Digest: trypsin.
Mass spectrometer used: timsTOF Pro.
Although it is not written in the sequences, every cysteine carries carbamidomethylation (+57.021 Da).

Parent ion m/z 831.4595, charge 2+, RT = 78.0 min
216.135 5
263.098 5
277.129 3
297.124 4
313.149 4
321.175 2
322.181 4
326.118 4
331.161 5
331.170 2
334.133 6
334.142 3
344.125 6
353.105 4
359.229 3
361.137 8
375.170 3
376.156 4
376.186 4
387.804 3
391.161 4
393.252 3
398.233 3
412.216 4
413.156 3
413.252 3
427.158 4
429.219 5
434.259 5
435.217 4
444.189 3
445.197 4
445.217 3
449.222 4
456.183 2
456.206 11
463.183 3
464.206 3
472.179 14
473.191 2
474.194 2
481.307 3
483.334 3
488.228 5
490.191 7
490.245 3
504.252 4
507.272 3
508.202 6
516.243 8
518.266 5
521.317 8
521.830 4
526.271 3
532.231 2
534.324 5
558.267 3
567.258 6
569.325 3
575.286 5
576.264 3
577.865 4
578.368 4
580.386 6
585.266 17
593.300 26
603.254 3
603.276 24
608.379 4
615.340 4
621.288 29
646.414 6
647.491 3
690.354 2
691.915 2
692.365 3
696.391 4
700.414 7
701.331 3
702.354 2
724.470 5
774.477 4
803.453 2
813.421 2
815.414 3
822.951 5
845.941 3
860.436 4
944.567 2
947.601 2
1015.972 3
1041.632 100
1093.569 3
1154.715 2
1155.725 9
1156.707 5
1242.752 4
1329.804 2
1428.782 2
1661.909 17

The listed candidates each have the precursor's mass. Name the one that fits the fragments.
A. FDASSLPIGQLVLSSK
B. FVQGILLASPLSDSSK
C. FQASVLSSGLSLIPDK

(A)
For the b and y ions, the match counts are 15 for A, 2 for B and 0 for C.

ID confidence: 0.99
Interpreted peaks: 1041.632 is y10, 621.288 is b6, 603.276 is b6-H2O, 1661.909 is precursor, 361.137 is internal DASS, 521.317 is y10^2, 700.414 is y14^2, 490.191 is b5-H2O, 646.414 is y6, 508.202 is b5, 216.135 is y2-H2O, 263.098 is b2, 434.259 is y4, 822.951 is precursor-NH3^2, 774.477 is y7, 578.368 is y11^2 iso1, 608.379 is internal PIGQLV, 577.865 is y11^2, 334.142 is b3, 1154.715 is y11, 1428.782 is b14, 321.175 is y3, 813.421 is b8-H2O, 944.567 is y9